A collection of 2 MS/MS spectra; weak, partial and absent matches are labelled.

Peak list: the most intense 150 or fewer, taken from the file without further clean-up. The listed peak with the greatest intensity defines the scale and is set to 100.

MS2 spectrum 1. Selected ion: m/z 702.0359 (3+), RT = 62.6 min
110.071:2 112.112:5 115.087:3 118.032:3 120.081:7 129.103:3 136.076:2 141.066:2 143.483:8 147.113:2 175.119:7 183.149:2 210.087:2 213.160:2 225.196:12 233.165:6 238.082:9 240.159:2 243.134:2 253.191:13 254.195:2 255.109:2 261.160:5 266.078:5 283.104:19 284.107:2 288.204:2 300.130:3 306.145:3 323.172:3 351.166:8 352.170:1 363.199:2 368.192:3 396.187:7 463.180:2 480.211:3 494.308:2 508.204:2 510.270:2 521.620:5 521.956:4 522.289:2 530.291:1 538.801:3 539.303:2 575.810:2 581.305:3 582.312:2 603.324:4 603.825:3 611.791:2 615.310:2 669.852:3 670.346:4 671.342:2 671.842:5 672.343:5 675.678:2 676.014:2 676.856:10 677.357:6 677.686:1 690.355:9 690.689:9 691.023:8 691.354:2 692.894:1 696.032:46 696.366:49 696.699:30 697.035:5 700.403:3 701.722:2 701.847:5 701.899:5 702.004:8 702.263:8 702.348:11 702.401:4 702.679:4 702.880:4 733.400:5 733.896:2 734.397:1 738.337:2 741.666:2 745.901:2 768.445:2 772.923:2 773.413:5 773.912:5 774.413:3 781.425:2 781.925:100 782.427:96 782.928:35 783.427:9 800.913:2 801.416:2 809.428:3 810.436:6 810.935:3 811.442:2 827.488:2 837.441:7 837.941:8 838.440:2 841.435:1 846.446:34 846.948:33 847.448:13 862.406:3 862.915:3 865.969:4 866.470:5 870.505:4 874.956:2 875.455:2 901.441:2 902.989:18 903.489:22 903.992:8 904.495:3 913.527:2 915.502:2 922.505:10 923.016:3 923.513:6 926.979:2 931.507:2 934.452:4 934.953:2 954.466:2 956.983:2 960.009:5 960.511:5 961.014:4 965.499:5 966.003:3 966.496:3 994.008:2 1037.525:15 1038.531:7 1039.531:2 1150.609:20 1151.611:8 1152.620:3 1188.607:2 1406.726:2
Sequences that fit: no reliable match

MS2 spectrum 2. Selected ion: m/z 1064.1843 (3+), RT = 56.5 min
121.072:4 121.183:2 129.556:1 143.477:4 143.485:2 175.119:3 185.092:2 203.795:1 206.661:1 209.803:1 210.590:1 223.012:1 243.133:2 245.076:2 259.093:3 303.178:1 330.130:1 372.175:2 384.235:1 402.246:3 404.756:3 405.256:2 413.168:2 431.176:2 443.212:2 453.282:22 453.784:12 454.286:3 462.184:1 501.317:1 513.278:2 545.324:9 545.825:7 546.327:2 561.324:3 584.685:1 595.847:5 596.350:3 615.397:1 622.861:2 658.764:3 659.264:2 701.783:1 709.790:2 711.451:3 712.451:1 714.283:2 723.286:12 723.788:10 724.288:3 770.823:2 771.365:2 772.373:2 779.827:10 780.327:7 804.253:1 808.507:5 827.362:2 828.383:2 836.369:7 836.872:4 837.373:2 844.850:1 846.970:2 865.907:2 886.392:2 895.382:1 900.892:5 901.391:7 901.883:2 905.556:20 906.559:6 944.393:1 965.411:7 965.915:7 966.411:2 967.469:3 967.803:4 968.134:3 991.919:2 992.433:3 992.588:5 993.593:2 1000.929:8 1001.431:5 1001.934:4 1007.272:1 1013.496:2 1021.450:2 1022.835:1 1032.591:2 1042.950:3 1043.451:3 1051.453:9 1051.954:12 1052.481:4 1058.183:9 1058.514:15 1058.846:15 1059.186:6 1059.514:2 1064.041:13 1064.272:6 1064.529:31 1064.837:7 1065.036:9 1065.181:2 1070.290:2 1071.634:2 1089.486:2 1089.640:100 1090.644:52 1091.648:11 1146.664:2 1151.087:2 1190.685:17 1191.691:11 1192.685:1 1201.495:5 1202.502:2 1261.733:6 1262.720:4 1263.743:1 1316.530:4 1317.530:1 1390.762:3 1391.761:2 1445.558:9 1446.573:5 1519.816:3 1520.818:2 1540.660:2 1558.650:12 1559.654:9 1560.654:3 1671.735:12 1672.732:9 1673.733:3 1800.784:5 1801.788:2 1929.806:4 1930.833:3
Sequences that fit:
- RQVEEEDE[+57.0215]EDELIEEATPSPPPIVVQR | unlikely
- RQVEEEDEE[+57.0215]DELIEEATPSPPPIVVQR | unlikely
Localization is not certain.
Matched peaks, assuming the first:
- y10, 1089.640
- y10 isotope, 1090.644
- y8^2, 453.282
- y8, 905.556
- y11, 1190.685
- precursor-H2O^3 2nd isotope, 1058.846
- precursor-H2O^3 isotope, 1058.514
- b13, 1671.735
- b12, 1558.650
- y8^2 isotope, 453.784
- b11^2, 723.286
- b17^2 isotope, 1051.954
- y11 isotope, 1191.691
- y10 2nd isotope, 1091.648
- b12^2, 779.827
- b11^2 isotope, 723.788
- b11, 1445.558
- y10^2, 545.324
- b12 isotope, 1559.654
- precursor-H2O^3, 1058.183
- b17^2, 1051.453
- b13 isotope, 1672.732
- b16^2, 1000.929
- b12^2 isotope, 780.327
- b15^2 isotope, 965.915
- b13^2, 836.369
- b15^2, 965.411
- b14^2 isotope, 901.391
- y10^2 isotope, 545.825
- y12, 1261.733
- precursor-H2O^3 3rd isotope, 1059.186
- y8 isotope, 906.559
- y7, 808.507
- y11^2, 595.847
- b16^2 isotope, 1001.431
- b14^2, 900.892
- b11 isotope, 1446.573
- b9, 1201.495
- y9, 992.588
- b14, 1800.784
- b10, 1316.530
- b13^2 isotope, 836.872
- b16^2 2nd isotope, 1001.934
- b15, 1929.806
- y11^2 isotope, 596.350
- b13 2nd isotope, 1673.733
- y3, 402.246
- y8^2 2nd isotope, 454.286
- b17-NH3^2, 1042.950
- y7^2, 404.756
- y1, 175.119
- y13, 1390.762
- b17-NH3^2 isotope, 1043.451
- y14, 1519.816
- b12 2nd isotope, 1560.654
- b10^2, 658.764
- b11^2 2nd isotope, 724.288
- y6, 711.451
- int(EE), 259.093
- b12-H2O^2, 770.823
- b14 isotope, 1801.788
- int(EL), 243.133
- b15^2 2nd isotope, 966.411
- y9 isotope, 993.593
- int(ED), 245.076
- b13-H2O^2, 827.362
- b9 isotope, 1202.502
- b7, 886.392
- int(EEAT), 431.176
- y14 isotope, 1520.818
- y10-H2O, 1071.634
- y13 isotope, 1391.761
- y10^2 2nd isotope, 546.327
- b13^2 2nd isotope, 837.373
- b11-H2O^2, 714.283
- b6, 771.365
- b6 isotope, 772.373
- b16-H2O^2, 991.919
- b4, 513.278
- y7^2 isotope, 405.256
- int(IEE), 372.175
- int(PS), 185.092
- int(IEEA), 443.212
- b10^2 isotope, 659.264
- b10 isotope, 1317.530
- y11 2nd isotope, 1192.685
- y4, 501.317
- int(EEA), 330.130
- y6 isotope, 712.451
- y2, 303.178
- b3, 384.235

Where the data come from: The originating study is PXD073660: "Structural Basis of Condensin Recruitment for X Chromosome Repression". Organism(s): Caenorhabditis elegans. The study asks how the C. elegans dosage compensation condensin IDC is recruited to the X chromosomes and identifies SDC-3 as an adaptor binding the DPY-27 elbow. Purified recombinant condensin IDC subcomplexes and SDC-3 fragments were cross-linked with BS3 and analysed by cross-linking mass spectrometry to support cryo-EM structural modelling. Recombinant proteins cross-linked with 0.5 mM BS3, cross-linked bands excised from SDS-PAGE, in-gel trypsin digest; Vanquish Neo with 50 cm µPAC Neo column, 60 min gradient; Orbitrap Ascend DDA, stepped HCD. Proteolysis: trypsin. MS instrument: Orbitrap Ascend.